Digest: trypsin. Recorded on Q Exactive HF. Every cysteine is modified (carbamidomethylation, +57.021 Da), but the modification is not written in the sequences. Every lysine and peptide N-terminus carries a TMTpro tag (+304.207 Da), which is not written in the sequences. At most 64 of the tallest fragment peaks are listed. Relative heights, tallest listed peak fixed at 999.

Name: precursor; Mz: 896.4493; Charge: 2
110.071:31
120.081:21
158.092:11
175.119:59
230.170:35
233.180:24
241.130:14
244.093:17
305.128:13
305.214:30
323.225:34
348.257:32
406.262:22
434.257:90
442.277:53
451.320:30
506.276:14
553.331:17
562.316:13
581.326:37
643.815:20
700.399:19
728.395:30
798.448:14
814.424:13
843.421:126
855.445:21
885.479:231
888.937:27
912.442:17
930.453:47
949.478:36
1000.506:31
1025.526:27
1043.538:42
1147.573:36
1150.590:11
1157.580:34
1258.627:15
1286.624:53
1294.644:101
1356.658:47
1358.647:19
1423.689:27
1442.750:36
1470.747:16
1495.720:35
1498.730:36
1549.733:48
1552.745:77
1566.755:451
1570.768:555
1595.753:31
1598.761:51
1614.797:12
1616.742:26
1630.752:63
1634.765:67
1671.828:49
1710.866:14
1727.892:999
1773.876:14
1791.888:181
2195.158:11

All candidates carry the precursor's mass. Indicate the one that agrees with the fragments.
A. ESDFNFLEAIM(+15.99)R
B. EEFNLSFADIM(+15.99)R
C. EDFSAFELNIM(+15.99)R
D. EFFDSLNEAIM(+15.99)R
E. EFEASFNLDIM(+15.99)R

D
The b and y ion matches total 7 for A, 4 for B, 4 for C, 13 for D and 5 for E.

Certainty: confident
Peak annotations:
mz,ion
120.081,imm(F)
158.092,y1-NH3
175.119,y1
305.128,y2-NH3
305.214,tag ion
406.262,a1
434.257,b1
442.277,y4-CH4SO
506.276,y4
553.331,a2
581.326,b2
700.399,a3
728.395,b3
798.448,y7-CH4SO
843.421,b4
885.479,y8-CH4SO
912.442,b5-H2O
930.453,b5
949.478,y8
1000.506,y9-CH4SO
1025.526,b6-H2O
1043.538,b6
1147.573,y10-CH4SO
1157.580,b7
1258.627,a8
1286.624,b8
1294.644,y11-CH4SO
1358.647,y11
1442.750,a10
1470.747,b10
1791.888,precursor